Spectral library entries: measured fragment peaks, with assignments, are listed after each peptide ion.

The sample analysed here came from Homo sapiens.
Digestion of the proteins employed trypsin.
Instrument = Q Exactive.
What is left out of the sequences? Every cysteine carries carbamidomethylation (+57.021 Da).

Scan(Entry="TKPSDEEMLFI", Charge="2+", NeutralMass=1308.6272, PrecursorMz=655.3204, mass_to_charge=np.array([101.079, 102.052, 103.055, 104.054, 110.072, 115.078, 120.081, 129.101, 130.077, 132.102, 133.023, 136.075, 143.118, 147.113, 150.059, 155.102, 157.109, 159.095, 166.087, 169.114, 171.100, 173.121, 175.120, 183.128, 185.129, 187.112, 200.135, 201.119, 203.088, 211.131, 212.139, 215.132, 217.127, 219.125, 227.117, 228.136, 230.148, 233.162, 243.126, 244.147, 245.102, 252.135, 261.145, 270.141, 279.169, 282.110, 296.129, 300.123, 302.135, 313.123, 339.204, 374.141, 390.132, 394.177, 401.184, 421.699, 429.160, 445.696, 459.700, 472.278, 512.199, 530.210, 540.196, 558.204, 575.236, 613.243, 643.341, 658.305, 671.229, 689.245, 706.271, 726.328, 769.324, 774.333, 784.324, 787.347, 797.356, 802.329, 842.394, 845.336, 900.378, 909.444, 918.387, 930.418, 949.393, 958.419, 987.445, 996.440, 1003.478, 1013.459, 1031.472, 1079.457, 1161.514, 1176.505, 1178.534]), h=np.array([21, 34, 40, 87, 20, 13, 999, 241, 35, 150, 15, 159, 17, 15, 14, 19, 19, 41, 11, 15, 17, 31, 20, 36, 44, 31, 49, 19, 15, 25, 20, 32, 21, 12, 24, 13, 72, 90, 13, 10, 22, 15, 54, 35, 303, 12, 12, 60, 11, 13, 20, 25, 17, 12, 18, 14, 70, 14, 13, 10, 11, 13, 28, 145, 11, 39, 12, 20, 29, 157, 13, 12, 14, 45, 22, 113, 10, 127, 22, 23, 38, 16, 224, 31, 28, 30, 10, 19, 38, 41, 226, 13, 13, 10, 33]), assignment=["", "", "", "imm. M", "", "", "imm. F", "", "", "y1", "", "", "", "", "", "", "", "", "", "", "", "", "", "", "", "", "", "", "", "", "b2-18", "", "", "", "", "", "b2", "", "", "", "", "", "", "", "y2", "", "", "", "", "", "", "", "internal EEM", "b7^2+", "", "", "internal PSDE", "", "b8^2+", "", "", "", "", "internal PSDEE", "", "", "", "b6", "", "internal PSDEEM", "", "", "", "", "", "b7", "", "", "", "", "b8-18", "", "b8", "", "", "", "", "", "a9", "b9-18", "b9", "", "b10-17", "", "b10"])
P(correct): 0.99

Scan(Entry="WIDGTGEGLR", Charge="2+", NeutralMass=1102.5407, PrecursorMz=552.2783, mass_to_charge=np.array([101.073, 102.054, 110.072, 115.087, 116.058, 120.081, 129.094, 130.073, 132.081, 133.049, 136.076, 141.091, 142.111, 143.107, 144.079, 147.105, 155.094, 157.117, 158.093, 159.092, 166.086, 169.125, 170.060, 171.107, 173.108, 175.115, 182.117, 183.129, 185.124, 186.088, 187.103, 197.128, 198.103, 199.160, 200.146, 201.116, 203.105, 210.126, 211.143, 213.136, 215.136, 217.085, 219.118, 226.113, 227.160, 229.115, 230.087, 235.118, 240.113, 242.159, 243.128, 244.123, 245.082, 249.139, 255.149, 258.124, 268.166, 272.176, 283.144, 286.176, 300.170, 328.195, 333.190, 345.222, 358.163, 371.229, 380.171, 389.197, 398.183, 407.206, 417.192, 435.203, 453.208, 481.208, 498.229, 513.306, 531.289, 543.763, 576.307, 591.274, 619.321, 632.335, 634.317, 659.324, 689.357, 704.358, 716.372, 747.397, 758.395, 771.296, 786.372, 804.385, 817.435, 860.482, 875.443, 888.477, 899.457, 917.468, 972.477, 989.513]), h=np.array([112, 90, 118, 28, 42, 267, 252, 245, 110, 88, 243, 84, 35, 115, 26, 168, 46, 155, 35, 459, 32, 49, 233, 119, 159, 273, 69, 48, 149, 31, 272, 102, 27, 153, 114, 146, 37, 29, 77, 44, 130, 64, 29, 40, 115, 51, 31, 42, 51, 37, 60, 54, 120, 72, 300, 45, 67, 568, 57, 29, 28, 30, 45, 91, 26, 37, 56, 43, 32, 38, 31, 57, 33, 136, 43, 29, 98, 28, 32, 87, 26, 63, 84, 58, 430, 109, 64, 106, 31, 35, 75, 999, 49, 61, 79, 106, 27, 293, 33, 38]), assignment=["", "imm. E", "", "", "", "", "", "", "", "", "", "", "", "", "", "", "", "", "y1-17", "imm. W", "", "", "", "", "", "", "", "", "", "", "", "", "", "", "", "", "", "", "", "", "", "", "", "", "", "", "", "", "", "", "", "", "", "", "", "", "", "a2", "", "", "b2", "y3-17", "", "y3", "", "", "", "", "", "", "", "", "", "", "", "", "y5", "parent-17^2+", "", "", "", "y6", "", "", "y7", "", "", "", "", "", "y8-18", "y8", "", "", "", "", "y9-18", "y9", "", ""])
P(correct): 0.99

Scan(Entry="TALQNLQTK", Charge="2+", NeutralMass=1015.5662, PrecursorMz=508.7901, mass_to_charge=np.array([101.073, 102.055, 110.072, 115.078, 120.081, 127.081, 129.094, 130.085, 131.115, 133.053, 136.076, 141.093, 143.110, 145.097, 147.107, 152.063, 155.088, 157.122, 159.081, 166.067, 169.098, 171.103, 173.103, 175.115, 177.078, 183.091, 185.131, 186.114, 187.111, 197.129, 199.144, 200.115, 201.118, 202.117, 204.134, 207.113, 211.127, 212.113, 213.127, 215.133, 217.090, 221.103, 223.131, 225.116, 226.102, 227.115, 228.137, 230.119, 233.147, 235.115, 237.123, 240.119, 242.148, 243.101, 244.133, 246.160, 248.157, 251.130, 258.146, 261.159, 263.112, 270.144, 271.139, 272.141, 276.133, 283.160, 288.168, 311.163, 333.185, 339.166, 342.164, 353.185, 356.197, 358.206, 359.194, 361.225, 376.217, 387.265, 414.237, 416.260, 489.303, 503.258, 506.275, 519.255, 523.261, 586.327, 603.348, 682.314, 713.393, 714.379, 731.404, 783.361, 788.421, 791.381, 803.423, 818.468, 827.462, 844.489, 861.456, 915.517]), h=np.array([361, 111, 319, 97, 326, 175, 492, 290, 150, 85, 514, 112, 218, 945, 405, 47, 148, 303, 95, 60, 160, 175, 999, 395, 65, 142, 301, 139, 271, 108, 236, 175, 331, 136, 73, 200, 46, 77, 106, 136, 57, 60, 56, 128, 83, 140, 99, 151, 83, 138, 146, 68, 221, 68, 102, 51, 256, 64, 63, 46, 98, 94, 69, 82, 62, 61, 52, 62, 58, 67, 48, 46, 209, 101, 137, 55, 132, 162, 47, 92, 133, 49, 101, 73, 112, 77, 401, 80, 85, 346, 453, 113, 56, 69, 88, 107, 69, 434, 89, 76]), assignment=["", "", "", "", "", "", "", "y1-17", "", "", "", "", "", "a2", "", "", "", "", "", "", "", "", "", "", "", "", "", "", "", "", "", "", "", "", "", "", "", "", "", "", "", "", "", "", "", "", "", "", "", "", "", "", "", "", "", "", "y2", "", "", "", "", "", "", "", "", "", "", "", "", "", "", "", "", "y3-18", "y3-17", "", "y3", "", "b4", "", "y4", "", "", "", "", "y5-17", "y5", "", "y6-18", "y6-17", "y6", "", "", "", "", "", "y7-17", "y7", "", "y8"])
P(correct): 0.99

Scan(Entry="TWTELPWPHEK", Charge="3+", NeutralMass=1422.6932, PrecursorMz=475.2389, mass_to_charge=np.array([101.082, 102.056, 104.053, 110.072, 115.072, 120.079, 125.072, 129.085, 130.074, 132.084, 136.076, 141.098, 143.105, 147.112, 155.116, 157.126, 159.092, 166.068, 168.067, 170.058, 173.121, 175.119, 183.115, 185.140, 187.092, 197.127, 199.154, 200.140, 201.118, 203.103, 207.123, 209.123, 213.139, 215.136, 217.115, 219.147, 227.173, 228.134, 230.126, 231.098, 233.170, 235.120, 237.135, 239.102, 240.136, 247.144, 251.065, 255.638, 256.145, 258.142, 260.143, 265.119, 267.109, 270.121, 276.155, 277.126, 282.145, 284.140, 288.139, 295.104, 298.203, 299.134, 308.198, 314.172, 344.185, 364.162, 369.120, 371.117, 382.173, 397.204, 413.216, 417.244, 421.232, 422.248, 422.727, 423.226, 425.271, 445.283, 457.254, 461.240, 492.260, 500.217, 510.269, 518.229, 536.307, 538.196, 561.310, 566.759, 602.271, 611.766, 613.299, 647.287, 649.395, 668.307, 692.357, 696.352, 720.430, 793.398, 843.496, 906.482]), h=np.array([66, 81, 30, 178, 26, 439, 35, 378, 429, 236, 141, 115, 70, 231, 187, 115, 437, 113, 30, 67, 123, 101, 227, 196, 239, 25, 67, 999, 45, 175, 27, 28, 94, 42, 31, 33, 39, 185, 39, 434, 55, 268, 36, 48, 78, 34, 36, 43, 92, 158, 362, 37, 68, 25, 197, 52, 27, 124, 202, 28, 186, 48, 37, 31, 30, 76, 28, 38, 35, 150, 149, 52, 33, 108, 30, 260, 26, 26, 89, 29, 41, 36, 637, 41, 181, 33, 36, 51, 69, 27, 47, 43, 155, 25, 115, 85, 599, 341, 87, 56]), assignment=["", "imm. E", "", "imm. H", "", "", "", "", "", "", "", "", "", "y1", "", "", "imm. W", "", "", "", "", "", "", "", "", "", "", "", "", "", "", "", "", "", "", "", "", "", "", "", "", "", "", "", "", "", "", "y4^2+", "", "y2-18", "a2", "", "", "b2-18", "y2", "", "", "", "b2", "", "", "", "", "", "internal TEL", "internal PHE", "", "", "", "y6^2+", "y3", "", "", "", "", "", "", "", "", "", "y4-18", "b4-18", "y4", "b4", "", "", "", "", "", "", "b5-18", "", "", "", "", "y5", "", "y6", "", "y7"])
P(correct): 0.99